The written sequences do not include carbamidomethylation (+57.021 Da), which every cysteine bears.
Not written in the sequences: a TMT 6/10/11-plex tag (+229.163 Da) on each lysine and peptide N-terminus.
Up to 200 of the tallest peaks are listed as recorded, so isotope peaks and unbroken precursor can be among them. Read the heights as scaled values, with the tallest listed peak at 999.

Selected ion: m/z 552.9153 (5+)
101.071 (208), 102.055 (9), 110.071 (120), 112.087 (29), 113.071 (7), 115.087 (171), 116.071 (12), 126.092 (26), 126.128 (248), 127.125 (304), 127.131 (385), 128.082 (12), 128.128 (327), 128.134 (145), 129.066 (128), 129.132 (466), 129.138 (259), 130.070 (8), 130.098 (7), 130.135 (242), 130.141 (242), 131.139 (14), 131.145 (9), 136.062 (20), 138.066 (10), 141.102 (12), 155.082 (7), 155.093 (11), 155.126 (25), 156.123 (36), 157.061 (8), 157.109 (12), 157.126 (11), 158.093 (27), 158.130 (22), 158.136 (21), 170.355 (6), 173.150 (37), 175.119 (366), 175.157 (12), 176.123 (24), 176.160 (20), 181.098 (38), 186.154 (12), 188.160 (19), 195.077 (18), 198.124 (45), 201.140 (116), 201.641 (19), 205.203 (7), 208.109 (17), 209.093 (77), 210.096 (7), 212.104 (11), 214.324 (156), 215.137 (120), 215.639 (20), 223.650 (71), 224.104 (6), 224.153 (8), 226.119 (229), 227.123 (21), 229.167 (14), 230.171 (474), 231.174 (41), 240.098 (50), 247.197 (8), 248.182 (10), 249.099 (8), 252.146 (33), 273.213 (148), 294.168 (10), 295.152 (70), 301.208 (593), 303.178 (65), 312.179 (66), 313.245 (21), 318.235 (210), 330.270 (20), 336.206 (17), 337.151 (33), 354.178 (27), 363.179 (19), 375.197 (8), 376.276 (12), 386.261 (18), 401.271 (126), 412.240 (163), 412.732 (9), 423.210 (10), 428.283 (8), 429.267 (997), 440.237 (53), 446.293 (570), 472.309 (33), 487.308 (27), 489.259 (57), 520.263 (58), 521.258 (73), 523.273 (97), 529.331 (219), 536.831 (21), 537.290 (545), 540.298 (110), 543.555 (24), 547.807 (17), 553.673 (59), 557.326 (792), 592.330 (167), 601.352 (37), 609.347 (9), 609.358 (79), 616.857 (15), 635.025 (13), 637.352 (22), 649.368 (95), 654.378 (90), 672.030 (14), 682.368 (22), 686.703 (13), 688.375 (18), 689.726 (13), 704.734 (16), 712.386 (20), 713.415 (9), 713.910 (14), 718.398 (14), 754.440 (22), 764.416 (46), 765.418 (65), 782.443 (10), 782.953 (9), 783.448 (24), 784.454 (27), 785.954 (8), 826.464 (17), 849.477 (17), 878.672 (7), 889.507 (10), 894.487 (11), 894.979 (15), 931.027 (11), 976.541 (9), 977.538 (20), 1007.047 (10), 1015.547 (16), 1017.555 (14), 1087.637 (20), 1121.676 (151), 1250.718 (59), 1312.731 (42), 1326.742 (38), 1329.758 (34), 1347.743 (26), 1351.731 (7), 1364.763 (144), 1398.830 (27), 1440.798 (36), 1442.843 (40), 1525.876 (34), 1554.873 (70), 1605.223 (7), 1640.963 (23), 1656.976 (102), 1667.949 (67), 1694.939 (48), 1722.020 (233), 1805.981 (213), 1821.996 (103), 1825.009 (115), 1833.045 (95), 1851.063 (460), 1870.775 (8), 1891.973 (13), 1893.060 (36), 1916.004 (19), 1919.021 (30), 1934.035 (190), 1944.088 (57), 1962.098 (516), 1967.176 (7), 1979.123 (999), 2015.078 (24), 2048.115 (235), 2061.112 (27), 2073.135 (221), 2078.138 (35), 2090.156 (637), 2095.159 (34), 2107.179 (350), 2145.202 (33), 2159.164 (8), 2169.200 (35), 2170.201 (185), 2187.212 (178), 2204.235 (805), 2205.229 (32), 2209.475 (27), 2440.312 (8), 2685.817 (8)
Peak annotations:
175.12 y1
312.18 y2
440.24 y3
537.29 y4
764.42 y6
1121.68 y7
1250.72 y8
1364.76 y9
1722.02 y10
1851.06 y11
1979.12 y12
2107.18 y13
2204.24 y14
301.21 b1
429.27 b2
557.33 b3
654.38 b4
782.44 b5
157.11 y1-H2O
158.09 y1-NH3
294.17 y2-H2O
295.15 y2-NH3
423.21 y3-NH3
520.26 y4-NH3
616.86 y8-H2O^2+
1347.74 y9-NH3
1833.05 y11-H2O
1962.10 y12-NH3
2090.16 y13-NH3
2187.21 y14-NH3
412.24 b2-NH3
540.30 b3-NH3
637.35 b4-NH3
765.42 b5-NH3
273.21 a1
401.27 a2
529.33 a3
754.44 a5
198.12 internal QP-CO
226.12 internal QP
354.18 internal QQP
363.18 internal PQH
472.31 internal KN
487.31 internal EK
601.35 internal EKN
101.07 immonium Q
102.06 immonium E
110.07 immonium H
112.09 immonium R-NH3
230.17 tag ion
126.13 tag reporter
127.13 tag reporter
127.13 tag reporter
128.13 tag reporter
128.13 tag reporter
129.13 tag reporter
129.14 tag reporter
130.14 tag reporter
130.14 tag reporter
131.14 tag reporter
131.15 tag reporter
176.12 y1 M+1
227.12 internal QP M+1
231.17 tag ion M+1
2205.23 y14 M+1
What it could be:
* AQQPQQEKNEKNLPQHR | firm
Mods: only the fixed ones; Molecular formula: C110[13C]12H201N34[15N]3O35; Calculated mass: 2759.5399 Da; Intensity explained: 70%; Protein's organism: Homo sapiens; Neutral mass: 2759.540 Da

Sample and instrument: Source organism: Homo sapiens. Sample details: strain: iPSC line with NKX2-1 GFP and SFTPC tdTomato reporters; material: iPSC-derived alveolar epithelial type 2 cells; genotype: doxycycline-inducible KRAS G12D in AAVS1; extract: whole proteome; tmt mix: doxycycline vs vehicle. The digest was prepared with trypsin. For these measurements the instrument was Q Exactive HF-X. Fragment m/z values are singly charged equivalents where a charge could be assigned, and as recorded otherwise.